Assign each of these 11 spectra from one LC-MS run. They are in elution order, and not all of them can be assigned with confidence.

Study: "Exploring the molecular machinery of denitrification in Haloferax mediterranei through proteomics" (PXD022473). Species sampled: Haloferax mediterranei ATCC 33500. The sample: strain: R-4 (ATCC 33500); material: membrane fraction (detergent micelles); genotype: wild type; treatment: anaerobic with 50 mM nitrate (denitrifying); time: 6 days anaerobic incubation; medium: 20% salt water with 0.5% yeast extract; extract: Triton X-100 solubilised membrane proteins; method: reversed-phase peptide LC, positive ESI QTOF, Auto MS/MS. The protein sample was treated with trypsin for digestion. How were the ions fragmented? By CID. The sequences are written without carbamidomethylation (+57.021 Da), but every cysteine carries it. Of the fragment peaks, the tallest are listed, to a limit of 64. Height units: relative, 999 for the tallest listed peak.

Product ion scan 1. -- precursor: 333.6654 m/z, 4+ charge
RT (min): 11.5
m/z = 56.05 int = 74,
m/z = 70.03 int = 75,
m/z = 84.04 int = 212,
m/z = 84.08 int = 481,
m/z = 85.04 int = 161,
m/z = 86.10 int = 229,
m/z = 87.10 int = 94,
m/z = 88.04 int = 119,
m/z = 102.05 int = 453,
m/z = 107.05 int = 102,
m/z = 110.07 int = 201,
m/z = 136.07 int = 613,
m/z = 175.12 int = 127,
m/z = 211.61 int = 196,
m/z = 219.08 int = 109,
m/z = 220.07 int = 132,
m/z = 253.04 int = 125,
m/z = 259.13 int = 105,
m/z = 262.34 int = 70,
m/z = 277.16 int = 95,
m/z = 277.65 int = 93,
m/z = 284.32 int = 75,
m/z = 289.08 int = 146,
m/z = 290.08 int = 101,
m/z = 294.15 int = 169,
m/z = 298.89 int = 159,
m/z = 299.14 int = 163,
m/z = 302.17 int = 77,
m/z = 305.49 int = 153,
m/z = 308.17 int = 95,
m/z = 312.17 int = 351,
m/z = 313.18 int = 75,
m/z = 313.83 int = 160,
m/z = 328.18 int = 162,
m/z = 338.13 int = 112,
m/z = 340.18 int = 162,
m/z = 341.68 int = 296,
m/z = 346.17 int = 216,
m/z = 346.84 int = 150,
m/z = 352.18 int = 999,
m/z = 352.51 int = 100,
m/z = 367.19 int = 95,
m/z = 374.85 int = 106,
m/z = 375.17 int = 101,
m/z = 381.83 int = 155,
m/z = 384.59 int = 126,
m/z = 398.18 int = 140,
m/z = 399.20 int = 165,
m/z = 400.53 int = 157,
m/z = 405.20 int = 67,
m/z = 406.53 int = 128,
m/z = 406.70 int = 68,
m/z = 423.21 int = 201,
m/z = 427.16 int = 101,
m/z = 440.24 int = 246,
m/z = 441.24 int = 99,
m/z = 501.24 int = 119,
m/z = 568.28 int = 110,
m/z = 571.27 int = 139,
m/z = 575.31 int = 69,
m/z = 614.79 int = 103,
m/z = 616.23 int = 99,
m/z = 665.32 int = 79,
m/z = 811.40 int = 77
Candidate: NYDKEEIQHR, confident, 99%
Fragment annotation:
84.04 imm. E-H2O
84.08 imm. K-NH3
86.10 imm. L/I
88.04 imm. D
102.05 imm. E
110.07 imm. H
136.07 imm. Y
175.12 y1
277.16 y4++
312.17 y2
313.83 y7+++
341.68 y5++
352.18 y8+++
406.53 y9+++
423.21 y3-NH3
440.24 y3
665.32 y5-NH3
811.40 y6

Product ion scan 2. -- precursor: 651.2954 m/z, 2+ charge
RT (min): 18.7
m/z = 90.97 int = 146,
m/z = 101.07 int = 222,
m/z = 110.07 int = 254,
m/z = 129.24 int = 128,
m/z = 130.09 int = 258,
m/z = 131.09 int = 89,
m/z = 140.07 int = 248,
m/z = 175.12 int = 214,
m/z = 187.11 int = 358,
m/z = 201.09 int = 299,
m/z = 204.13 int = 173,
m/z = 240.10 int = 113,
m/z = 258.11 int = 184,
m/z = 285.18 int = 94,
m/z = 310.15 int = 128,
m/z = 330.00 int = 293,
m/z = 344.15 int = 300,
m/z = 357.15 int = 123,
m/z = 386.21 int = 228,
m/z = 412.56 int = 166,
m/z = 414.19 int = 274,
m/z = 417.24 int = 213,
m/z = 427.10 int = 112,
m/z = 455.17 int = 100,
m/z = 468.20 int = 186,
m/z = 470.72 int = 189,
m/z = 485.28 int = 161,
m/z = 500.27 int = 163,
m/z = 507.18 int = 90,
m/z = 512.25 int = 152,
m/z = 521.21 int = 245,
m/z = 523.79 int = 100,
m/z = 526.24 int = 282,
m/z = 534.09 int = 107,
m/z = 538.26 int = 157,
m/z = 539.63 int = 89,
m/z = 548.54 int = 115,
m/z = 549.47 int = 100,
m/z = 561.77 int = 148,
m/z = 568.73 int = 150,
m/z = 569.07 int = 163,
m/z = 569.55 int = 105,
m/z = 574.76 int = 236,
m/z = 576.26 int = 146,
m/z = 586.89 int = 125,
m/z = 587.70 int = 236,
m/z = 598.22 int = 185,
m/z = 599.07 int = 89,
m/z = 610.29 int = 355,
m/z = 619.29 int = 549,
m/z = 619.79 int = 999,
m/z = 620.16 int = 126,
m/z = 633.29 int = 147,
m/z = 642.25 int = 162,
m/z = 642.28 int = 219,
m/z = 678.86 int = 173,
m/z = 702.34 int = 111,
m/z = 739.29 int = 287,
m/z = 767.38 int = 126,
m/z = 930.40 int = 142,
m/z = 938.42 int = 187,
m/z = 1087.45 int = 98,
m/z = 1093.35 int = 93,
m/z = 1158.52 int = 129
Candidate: DVEQEHM[+15.9949]LER, probable, 90%
Fragment annotation:
101.07 imm. Q
110.07 imm. H
175.12 y1
187.11 a2
344.15 b3
417.24 y3
455.17 b4-NH3
470.72 y7-H2O++
619.29 prec-CH4SO++
642.28 prec-H2O++

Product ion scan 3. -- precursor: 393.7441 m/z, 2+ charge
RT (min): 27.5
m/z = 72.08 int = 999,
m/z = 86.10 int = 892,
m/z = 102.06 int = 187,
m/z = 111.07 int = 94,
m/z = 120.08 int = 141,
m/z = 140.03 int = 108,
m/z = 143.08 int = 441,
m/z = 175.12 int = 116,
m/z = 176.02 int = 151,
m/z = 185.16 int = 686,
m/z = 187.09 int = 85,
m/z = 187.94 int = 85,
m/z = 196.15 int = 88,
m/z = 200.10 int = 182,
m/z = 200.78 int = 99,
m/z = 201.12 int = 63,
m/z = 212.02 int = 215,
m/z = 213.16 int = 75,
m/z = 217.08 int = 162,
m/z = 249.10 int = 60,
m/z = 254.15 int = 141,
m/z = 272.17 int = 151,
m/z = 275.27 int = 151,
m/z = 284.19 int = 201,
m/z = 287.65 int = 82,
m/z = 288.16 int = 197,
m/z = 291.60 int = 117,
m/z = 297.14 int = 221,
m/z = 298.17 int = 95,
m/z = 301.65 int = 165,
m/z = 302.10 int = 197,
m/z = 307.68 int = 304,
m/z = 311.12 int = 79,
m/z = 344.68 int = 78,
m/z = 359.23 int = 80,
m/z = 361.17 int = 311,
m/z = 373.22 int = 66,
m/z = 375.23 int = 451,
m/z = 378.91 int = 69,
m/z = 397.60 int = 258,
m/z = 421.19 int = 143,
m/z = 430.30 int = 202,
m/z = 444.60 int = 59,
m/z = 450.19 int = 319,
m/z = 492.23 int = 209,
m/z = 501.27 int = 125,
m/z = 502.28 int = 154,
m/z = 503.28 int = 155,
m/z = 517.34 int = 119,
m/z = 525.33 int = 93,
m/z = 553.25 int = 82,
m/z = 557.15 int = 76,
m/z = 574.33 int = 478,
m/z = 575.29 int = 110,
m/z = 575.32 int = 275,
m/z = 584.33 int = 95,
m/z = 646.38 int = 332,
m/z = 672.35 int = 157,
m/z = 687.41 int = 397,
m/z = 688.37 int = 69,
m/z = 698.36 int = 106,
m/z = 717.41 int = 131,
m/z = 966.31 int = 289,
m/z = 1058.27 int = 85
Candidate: VLAQISR, confident, 99%
Fragment annotation:
72.08 imm. V
86.10 imm. L/I
175.12 y1
185.16 a2
213.16 b2
284.19 b3
375.23 y3
525.33 b5
574.33 y5
687.41 y6

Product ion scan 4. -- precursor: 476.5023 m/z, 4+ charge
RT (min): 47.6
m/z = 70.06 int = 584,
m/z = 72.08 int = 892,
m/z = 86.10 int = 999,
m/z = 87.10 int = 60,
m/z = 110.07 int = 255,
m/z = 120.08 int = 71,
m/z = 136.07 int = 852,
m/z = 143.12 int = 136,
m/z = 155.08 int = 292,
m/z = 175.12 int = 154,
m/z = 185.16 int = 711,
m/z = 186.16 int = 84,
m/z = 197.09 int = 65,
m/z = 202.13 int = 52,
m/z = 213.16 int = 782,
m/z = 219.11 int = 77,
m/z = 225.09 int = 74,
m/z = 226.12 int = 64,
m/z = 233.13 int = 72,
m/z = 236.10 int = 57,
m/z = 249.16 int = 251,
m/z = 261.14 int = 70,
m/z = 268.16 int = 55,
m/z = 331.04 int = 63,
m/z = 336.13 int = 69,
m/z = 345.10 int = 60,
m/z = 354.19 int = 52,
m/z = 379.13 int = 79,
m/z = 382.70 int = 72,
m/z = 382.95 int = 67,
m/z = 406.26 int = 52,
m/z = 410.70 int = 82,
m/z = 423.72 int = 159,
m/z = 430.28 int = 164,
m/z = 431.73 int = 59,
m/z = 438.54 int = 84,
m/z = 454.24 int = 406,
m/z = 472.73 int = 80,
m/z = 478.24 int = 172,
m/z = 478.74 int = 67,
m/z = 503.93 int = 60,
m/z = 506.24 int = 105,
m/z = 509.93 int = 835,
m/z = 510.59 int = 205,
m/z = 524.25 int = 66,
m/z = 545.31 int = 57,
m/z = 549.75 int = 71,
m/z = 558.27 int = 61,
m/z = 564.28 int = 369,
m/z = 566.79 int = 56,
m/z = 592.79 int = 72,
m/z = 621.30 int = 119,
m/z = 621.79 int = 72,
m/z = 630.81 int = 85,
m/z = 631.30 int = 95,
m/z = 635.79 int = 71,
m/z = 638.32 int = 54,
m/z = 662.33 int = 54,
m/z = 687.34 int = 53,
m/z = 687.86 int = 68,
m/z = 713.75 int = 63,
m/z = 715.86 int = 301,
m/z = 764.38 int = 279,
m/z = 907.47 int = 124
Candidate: VLYPGLESHPQHDLAAR, confident, 99%
Fragment annotation:
70.06 imm. P
72.08 imm. V
86.10 imm. L/I
110.07 imm. H
136.07 imm. Y
155.08 internal PG
175.12 y1
185.16 a2
213.16 b2
268.16 internal PGL
430.28 y4
454.24 y8++
509.93 y14+++
545.31 y5
564.28 y15+++
621.30 internal PGLESH
630.81 y11++
687.34 y12++
715.86 y13++
764.38 y14++
907.47 y8

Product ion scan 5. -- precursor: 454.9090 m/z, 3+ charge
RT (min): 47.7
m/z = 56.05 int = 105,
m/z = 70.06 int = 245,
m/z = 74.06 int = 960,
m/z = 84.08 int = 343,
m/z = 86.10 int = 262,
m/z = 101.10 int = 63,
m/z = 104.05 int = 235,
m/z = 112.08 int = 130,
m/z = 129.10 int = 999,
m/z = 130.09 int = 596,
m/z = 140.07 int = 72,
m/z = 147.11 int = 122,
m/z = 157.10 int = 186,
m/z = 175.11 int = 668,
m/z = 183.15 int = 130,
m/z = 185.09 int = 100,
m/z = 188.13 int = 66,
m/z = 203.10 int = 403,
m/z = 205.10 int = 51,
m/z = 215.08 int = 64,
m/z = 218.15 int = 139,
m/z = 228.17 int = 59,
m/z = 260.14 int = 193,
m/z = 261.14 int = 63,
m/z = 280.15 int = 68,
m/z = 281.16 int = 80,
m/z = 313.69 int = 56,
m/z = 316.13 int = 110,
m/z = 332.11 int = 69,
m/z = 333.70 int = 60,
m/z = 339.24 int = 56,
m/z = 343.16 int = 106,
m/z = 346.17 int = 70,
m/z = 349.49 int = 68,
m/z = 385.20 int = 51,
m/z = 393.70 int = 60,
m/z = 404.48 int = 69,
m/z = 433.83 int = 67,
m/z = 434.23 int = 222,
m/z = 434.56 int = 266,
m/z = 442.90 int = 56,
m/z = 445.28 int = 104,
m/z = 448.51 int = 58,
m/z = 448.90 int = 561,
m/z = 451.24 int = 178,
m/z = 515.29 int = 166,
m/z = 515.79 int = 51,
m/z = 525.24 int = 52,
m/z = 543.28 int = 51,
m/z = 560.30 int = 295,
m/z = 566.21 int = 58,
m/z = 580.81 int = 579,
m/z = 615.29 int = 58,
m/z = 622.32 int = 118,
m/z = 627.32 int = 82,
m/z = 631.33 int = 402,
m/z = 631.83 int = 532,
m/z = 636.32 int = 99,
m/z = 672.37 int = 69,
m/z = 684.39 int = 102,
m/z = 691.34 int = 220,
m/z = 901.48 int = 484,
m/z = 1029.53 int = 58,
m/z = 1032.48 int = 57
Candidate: TTMKPLMDNIAK, confident, 99%
Fragment annotation:
70.06 imm. P
74.06 y1++
84.08 imm. K-NH3
86.10 imm. L/I
104.05 imm. M
129.10 y1-H2O
130.09 y1-NH3
147.11 y1
175.11 a2
185.09 b2-H2O
203.10 b2
218.15 y2
280.15 b5++
316.13 b3-H2O
339.24 internal KPL
343.16 internal DNI
346.17 y6++
393.70 b7-NH3++
445.28 y4
448.90 prec-H2O+++
451.24 y8++
515.29 y9++
543.28 y5-NH3
560.30 y5
580.81 y10++
622.32 y11-H2O++
631.33 y11++
631.83 y11++ M+1
672.37 b6
691.34 y6
901.48 y8
1032.48 b9

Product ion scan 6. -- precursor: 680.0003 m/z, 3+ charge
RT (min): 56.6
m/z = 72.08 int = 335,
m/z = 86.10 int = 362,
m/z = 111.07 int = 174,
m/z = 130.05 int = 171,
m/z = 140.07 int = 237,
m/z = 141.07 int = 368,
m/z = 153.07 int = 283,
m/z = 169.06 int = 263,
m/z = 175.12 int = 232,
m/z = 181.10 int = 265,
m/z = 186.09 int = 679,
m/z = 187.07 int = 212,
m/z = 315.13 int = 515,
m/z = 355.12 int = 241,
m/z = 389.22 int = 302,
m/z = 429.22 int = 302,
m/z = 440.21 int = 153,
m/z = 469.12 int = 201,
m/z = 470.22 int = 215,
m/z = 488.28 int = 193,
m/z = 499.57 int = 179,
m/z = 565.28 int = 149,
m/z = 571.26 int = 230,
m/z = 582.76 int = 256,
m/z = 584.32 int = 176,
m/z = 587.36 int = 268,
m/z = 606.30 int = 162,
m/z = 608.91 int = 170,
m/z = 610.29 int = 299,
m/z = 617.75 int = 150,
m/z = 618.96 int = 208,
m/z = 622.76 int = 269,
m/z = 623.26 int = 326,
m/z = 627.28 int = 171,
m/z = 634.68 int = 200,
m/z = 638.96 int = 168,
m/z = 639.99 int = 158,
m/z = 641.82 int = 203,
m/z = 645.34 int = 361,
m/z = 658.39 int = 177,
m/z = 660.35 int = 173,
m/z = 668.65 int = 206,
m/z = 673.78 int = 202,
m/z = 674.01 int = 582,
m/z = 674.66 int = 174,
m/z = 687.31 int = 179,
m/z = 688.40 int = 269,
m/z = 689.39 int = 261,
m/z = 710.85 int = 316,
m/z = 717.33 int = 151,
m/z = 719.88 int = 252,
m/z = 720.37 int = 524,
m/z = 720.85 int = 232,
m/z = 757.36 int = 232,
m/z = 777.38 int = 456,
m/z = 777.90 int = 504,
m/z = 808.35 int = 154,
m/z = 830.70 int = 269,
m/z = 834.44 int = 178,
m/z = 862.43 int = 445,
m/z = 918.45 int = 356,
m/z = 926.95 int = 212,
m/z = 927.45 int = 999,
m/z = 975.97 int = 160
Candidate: ANEGLDGVDHGVDATVVVDR, confident, 99%
Fragment annotation:
72.08 imm. V
86.10 imm. L/I
169.06 b2-NH3
175.12 y1
186.09 b2
315.13 b3
355.12 b4-NH3
389.22 y3
429.22 y8-NH3++
488.28 y4
584.32 y11++
587.36 y5
641.82 y12++
674.01 prec-H2O+++
688.40 y6
710.85 y14-H2O++
717.33 b15-H2O++
719.88 y14++
777.38 y15++
862.43 y17++
918.45 y18-NH3++
926.95 y18++

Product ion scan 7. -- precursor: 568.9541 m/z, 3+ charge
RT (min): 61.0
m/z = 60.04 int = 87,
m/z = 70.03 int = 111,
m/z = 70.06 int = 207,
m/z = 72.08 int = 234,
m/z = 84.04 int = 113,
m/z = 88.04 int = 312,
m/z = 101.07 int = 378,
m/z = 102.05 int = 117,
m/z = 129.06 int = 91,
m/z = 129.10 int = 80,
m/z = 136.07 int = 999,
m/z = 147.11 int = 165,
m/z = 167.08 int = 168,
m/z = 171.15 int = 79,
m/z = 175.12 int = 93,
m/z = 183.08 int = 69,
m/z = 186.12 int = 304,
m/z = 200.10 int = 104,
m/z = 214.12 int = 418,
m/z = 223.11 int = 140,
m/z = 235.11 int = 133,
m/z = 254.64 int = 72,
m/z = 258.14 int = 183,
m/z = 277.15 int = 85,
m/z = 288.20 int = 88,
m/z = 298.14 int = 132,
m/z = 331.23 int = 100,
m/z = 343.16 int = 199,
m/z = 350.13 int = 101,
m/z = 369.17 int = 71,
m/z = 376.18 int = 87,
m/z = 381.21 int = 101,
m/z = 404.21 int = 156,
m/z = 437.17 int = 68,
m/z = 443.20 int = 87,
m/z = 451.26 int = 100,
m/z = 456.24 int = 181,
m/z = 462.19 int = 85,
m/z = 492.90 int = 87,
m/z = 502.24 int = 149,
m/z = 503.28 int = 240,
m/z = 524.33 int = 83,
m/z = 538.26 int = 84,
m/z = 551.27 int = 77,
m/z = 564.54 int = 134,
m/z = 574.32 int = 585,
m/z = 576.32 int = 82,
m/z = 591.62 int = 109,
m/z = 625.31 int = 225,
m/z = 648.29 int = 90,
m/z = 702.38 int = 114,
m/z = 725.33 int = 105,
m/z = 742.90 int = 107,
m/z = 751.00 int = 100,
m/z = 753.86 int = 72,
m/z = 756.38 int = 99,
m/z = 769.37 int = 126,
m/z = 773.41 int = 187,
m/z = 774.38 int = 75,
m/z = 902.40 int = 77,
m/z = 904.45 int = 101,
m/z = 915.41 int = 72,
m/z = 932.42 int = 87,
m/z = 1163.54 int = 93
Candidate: NVELPSEYAQAVEQK, confident, 99%
Fragment annotation:
60.04 imm. S
70.06 imm. P
72.08 imm. V
84.04 imm. E-H2O
101.07 imm. Q
102.05 imm. E
129.10 y1-H2O
136.07 imm. Y
147.11 y1
186.12 a2
200.10 internal AQ
214.12 b2
235.11 internal YA
258.14 y2-NH3
343.16 b3
404.21 y3
456.24 b4
503.28 y4
574.32 y5
625.31 y11++
702.38 y6
756.38 y7-NH3
769.37 b7
773.41 y7
915.41 b8-NH3
932.42 b8

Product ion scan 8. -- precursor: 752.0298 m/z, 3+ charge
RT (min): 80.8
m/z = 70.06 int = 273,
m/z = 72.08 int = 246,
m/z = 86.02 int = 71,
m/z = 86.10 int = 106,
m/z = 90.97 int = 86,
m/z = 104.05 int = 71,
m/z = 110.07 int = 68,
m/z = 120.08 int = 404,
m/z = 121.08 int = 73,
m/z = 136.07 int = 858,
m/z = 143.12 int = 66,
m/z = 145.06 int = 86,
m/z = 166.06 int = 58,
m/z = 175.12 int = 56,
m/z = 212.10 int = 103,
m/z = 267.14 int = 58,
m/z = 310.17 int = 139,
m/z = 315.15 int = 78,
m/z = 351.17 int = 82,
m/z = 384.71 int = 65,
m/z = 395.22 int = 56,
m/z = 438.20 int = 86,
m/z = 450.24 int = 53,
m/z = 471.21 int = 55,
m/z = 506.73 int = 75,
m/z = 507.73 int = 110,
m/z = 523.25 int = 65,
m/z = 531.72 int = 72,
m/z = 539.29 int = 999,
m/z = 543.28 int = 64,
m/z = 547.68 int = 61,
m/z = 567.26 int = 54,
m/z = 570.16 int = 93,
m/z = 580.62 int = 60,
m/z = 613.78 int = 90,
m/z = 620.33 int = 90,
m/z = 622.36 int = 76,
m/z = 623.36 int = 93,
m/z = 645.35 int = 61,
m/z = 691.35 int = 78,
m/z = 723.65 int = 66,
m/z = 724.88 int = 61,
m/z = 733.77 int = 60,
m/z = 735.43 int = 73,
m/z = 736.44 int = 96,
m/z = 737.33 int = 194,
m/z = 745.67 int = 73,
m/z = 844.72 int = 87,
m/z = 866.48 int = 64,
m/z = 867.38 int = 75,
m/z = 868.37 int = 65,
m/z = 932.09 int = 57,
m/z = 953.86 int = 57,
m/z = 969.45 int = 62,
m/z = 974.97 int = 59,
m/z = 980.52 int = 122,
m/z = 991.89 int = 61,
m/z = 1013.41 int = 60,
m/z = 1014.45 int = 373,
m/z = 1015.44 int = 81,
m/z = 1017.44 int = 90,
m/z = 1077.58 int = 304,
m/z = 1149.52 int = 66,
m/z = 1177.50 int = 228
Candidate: VNHVMNGDFYPGGMLGGVVYK, confident, 99%
Fragment annotation:
70.06 imm. P
72.08 imm. V
86.10 imm. L/I
104.05 imm. M
110.07 imm. H
120.08 imm. F
121.08 imm. F M+1
136.07 imm. Y
310.17 y2
351.17 b3
450.24 b4
507.73 b9++
539.29 y11++
622.36 y6
735.43 y7
866.48 y8
867.38 b8
980.52 y10
1014.45 b9
1077.58 y11
1149.52 a10
1177.50 b10

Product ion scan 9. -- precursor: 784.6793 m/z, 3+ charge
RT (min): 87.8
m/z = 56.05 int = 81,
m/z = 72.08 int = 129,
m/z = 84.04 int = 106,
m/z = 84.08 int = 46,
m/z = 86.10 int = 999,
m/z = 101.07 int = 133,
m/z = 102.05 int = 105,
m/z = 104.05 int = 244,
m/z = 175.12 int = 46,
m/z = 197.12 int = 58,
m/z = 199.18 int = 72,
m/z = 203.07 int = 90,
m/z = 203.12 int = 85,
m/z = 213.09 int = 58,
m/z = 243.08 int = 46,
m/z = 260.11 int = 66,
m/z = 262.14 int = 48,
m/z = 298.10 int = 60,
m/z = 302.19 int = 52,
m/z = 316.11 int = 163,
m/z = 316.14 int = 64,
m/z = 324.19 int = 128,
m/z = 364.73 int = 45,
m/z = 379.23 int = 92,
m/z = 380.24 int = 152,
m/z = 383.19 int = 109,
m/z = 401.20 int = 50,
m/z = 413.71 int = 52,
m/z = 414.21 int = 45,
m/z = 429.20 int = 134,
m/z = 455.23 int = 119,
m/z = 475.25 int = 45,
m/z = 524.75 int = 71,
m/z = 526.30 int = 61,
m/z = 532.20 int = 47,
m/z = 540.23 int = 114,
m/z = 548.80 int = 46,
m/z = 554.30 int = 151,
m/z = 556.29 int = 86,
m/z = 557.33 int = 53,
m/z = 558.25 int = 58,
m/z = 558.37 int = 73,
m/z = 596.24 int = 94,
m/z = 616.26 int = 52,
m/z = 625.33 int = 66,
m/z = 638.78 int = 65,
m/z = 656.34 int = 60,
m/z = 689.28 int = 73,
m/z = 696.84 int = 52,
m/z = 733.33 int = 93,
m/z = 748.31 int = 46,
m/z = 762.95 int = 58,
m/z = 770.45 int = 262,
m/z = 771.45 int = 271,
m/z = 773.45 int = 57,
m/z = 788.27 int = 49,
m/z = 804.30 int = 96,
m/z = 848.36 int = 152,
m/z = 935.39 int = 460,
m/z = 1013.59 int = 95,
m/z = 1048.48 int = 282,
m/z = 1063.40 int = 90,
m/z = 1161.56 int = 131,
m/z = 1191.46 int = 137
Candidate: EGEIEMDMQQILSDEEVNDK, confident, 99%
Fragment annotation:
72.08 imm. V
84.04 imm. E-H2O
84.08 imm. K-NH3
86.10 imm. L/I
101.07 imm. Q
102.05 a1
104.05 imm. M
203.07 internal SD
260.11 internal MQ
262.14 y2
298.10 b3-H2O
316.11 b3
401.20 a4
429.20 b4
475.25 y4
524.75 y9++
540.23 b5-H2O
558.25 b5
689.28 b6
733.33 y6
804.30 b7
848.36 y7
935.39 y8
1048.48 y9
1063.40 b9
1161.56 y10
1191.46 b10

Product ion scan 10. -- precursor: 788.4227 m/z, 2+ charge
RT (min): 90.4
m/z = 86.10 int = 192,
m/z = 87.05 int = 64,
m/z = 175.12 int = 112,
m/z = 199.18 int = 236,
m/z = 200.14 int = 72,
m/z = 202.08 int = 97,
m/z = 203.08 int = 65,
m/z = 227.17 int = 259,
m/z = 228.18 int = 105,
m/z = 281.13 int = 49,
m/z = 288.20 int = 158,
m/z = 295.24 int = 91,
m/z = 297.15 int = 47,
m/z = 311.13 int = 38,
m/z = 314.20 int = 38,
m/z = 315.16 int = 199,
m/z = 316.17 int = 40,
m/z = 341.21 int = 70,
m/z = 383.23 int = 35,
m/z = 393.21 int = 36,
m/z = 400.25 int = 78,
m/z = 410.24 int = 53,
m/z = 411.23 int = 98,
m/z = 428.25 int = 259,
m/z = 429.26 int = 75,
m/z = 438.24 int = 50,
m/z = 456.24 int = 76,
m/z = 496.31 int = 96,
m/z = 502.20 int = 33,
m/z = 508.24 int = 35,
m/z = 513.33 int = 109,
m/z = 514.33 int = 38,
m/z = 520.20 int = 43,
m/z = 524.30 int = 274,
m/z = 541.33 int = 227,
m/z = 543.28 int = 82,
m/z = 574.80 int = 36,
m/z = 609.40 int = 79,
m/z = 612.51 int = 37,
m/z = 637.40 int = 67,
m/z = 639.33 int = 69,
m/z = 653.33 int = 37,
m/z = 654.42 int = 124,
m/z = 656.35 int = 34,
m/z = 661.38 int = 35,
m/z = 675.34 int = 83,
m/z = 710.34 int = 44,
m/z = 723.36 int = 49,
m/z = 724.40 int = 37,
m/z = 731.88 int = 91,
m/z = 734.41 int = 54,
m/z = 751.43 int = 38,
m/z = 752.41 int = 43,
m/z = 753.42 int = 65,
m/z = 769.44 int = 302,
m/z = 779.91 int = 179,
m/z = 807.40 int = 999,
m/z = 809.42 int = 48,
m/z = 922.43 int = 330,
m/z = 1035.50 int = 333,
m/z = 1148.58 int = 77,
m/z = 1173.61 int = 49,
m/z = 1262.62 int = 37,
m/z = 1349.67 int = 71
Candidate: LLSNLLDPGSYDLR, confident, 99%
Fragment annotation:
86.10 imm. L/I
175.12 y1
199.18 a2
227.17 b2
288.20 y2
314.20 b3
315.16 internal LSN
400.25 a4
410.24 b4-H2O
411.23 b4-NH3
428.25 b4
456.24 internal NLLD
513.33 a5
520.20 internal PGSYD
524.30 b5-NH3
541.33 b5
574.80 y10++
637.40 b6-NH3
653.33 y5
654.42 b6
675.34 y12++
710.34 y6
723.36 y13-NH3++
731.88 y13++
751.43 b7-H2O
752.41 b7-NH3
769.44 b7
779.91 prec-NH3++
807.40 y7
922.43 y8
1035.50 y9
1148.58 y10
1173.61 b11
1262.62 y11
1349.67 y12

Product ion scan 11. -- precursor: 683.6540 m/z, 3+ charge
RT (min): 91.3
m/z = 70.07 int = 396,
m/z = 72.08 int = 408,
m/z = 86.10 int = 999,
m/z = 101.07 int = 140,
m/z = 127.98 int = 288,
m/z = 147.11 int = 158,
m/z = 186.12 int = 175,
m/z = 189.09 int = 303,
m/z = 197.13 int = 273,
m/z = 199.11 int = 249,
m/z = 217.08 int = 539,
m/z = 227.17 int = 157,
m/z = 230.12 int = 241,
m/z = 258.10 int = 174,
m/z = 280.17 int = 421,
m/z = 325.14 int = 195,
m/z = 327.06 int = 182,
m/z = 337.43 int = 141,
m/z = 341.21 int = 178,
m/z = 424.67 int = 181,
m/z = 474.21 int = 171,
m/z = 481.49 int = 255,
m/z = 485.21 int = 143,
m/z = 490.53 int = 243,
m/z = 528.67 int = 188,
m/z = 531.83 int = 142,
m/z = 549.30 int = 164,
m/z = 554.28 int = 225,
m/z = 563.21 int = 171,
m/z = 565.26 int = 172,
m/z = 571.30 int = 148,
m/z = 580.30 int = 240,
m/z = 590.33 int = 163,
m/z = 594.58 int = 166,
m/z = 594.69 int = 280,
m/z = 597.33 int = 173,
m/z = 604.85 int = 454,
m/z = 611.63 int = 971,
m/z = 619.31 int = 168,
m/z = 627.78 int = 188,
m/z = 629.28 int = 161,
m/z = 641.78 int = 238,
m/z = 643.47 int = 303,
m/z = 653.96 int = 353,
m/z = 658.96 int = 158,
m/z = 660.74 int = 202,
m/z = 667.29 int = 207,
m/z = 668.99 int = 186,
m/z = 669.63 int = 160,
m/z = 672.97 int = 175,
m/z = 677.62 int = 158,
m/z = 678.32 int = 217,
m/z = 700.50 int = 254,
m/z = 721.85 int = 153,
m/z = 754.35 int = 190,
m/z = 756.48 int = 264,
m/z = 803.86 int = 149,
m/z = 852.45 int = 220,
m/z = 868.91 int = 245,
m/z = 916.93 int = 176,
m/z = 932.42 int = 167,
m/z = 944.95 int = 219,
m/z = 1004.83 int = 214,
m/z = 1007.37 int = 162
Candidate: TDPEVVEFAHEFSEDLGK, possible, 60% / none of these, possible, 40%
Fragment annotation:
70.07 imm. P
72.08 imm. V
86.10 imm. L/I
147.11 y1
186.12 y2-H2O
189.09 a2
217.08 b2
485.21 internal EFAH
554.28 internal PEVVE
611.63 y16+++
627.78 b11++
754.35 y13++
916.93 y16++